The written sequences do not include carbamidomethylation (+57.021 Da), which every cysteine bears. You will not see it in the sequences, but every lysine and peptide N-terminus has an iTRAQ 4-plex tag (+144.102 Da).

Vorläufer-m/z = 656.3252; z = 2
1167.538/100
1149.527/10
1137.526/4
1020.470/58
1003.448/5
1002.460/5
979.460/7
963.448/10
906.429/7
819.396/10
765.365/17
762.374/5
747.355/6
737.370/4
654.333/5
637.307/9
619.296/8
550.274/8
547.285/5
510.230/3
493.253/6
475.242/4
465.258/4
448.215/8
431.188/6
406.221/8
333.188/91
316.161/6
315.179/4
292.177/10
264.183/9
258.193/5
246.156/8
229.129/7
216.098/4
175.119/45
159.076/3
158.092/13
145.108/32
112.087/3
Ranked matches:
* FGGSGSQVDSAR (prob. 0.99)
Modifications: only the fixed ones
Monoisotopic mass: 1310.6337 Da
Precursor error: +1.7 ppm
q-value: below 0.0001
Protein's organism: Mus musculus
Measured neutral mass: 1310.636 Da
Fragment ions: immonium R-NH3 at 112.087, cleaved tag at 145.108, y1-NH3 at 158.092, int SA at 159.076, y1 at 175.119, int SQ at 216.098, y2-NH3 at 229.129, y2 at 246.156, a1 at 264.183, b1 at 292.177, y3-H2O at 315.179, y3-NH3 at 316.161, y3 at 333.188, b3 at 406.221, y4-NH3 at 431.188, y4 at 448.215, a4 at 465.258, b4-H2O at 475.242, b4 at 493.253, y5 at 547.285, b5 at 550.274, b6-H2O at 619.296, b6 at 637.307, a7 at 737.370, b7-H2O at 747.355, y7 at 762.374, b7 at 765.365, y8 at 819.396, y9 at 906.429, y10 at 963.448, b9 at 979.460, y11-H2O at 1002.460, y11-NH3 at 1003.448, y11 at 1020.470, b11 at 1137.526

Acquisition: Species: Mus musculus. Conditions of this sample: material: sperm; itraq mix: Cmtm4 knockout and wild type. The digestion used trypsin. Mass spectrometer used: Q Exactive.